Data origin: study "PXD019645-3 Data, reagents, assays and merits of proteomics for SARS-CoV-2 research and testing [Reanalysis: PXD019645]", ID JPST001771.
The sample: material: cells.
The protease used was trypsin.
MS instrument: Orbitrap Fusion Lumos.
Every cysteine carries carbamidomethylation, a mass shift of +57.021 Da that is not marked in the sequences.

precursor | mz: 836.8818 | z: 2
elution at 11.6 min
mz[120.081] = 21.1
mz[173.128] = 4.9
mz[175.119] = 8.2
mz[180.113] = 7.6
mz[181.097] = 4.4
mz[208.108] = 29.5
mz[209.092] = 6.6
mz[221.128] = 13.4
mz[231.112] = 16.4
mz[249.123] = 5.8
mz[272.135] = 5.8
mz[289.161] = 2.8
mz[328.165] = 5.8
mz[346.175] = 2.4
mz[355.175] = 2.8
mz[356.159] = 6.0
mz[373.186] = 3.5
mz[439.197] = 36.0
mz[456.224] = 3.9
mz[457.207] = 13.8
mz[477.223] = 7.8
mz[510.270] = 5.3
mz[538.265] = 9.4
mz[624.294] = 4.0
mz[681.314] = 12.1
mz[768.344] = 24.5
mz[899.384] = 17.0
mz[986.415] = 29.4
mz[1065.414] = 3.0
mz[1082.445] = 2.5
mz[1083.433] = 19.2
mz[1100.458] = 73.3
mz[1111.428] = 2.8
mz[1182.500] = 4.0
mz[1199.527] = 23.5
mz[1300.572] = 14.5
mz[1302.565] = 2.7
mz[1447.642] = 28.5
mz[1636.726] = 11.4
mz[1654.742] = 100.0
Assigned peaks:
| m/z | ion |
|---|---|
| 175.12 | y1 +R |
| 289.16 | y2 +N |
| 477.22 | y4 +GM |
| 624.29 | y5 +F |
| 681.31 | y6 +G |
| 768.34 | y7 +S |
| 899.38 | y8 +M |
| 986.42 | y9 +S |
| 1100.46 | y10 +N |
| 1199.53 | y11 +V |
| 1300.57 | y12 +T |
| 1447.64 | y13 +F |
| 373.19 | b3 +QPF |
| 272.14 | y2-17 |
| 1082.45 | y10-18 |
| 1083.43 | y10-17 |
| 1182.50 | y11-17 |
| 208.11 | b2-18 |
| 209.09 | b2-17 |
| 355.18 | b3-18 |
| 356.16 | b3-17 |
| 456.22 | b4-18 |
| 457.21 | b4-17 |
| 221.13 | internal FT-28 |
| 231.11 | internal FT-18 |
| 249.12 | internal FT |
| 328.17 | internal PFT-18 |
| 346.18 | internal PFT |
| 120.08 | imm(F) |
Potential peptides:
1. QPFTVNSMSGFGMNR (firm)
Monoisotopic mass: 1671.7497 Da; Precursor error: -0.4 ppm; Share of listed intensity explained: 69%; Neutral mass: 1671.749 Da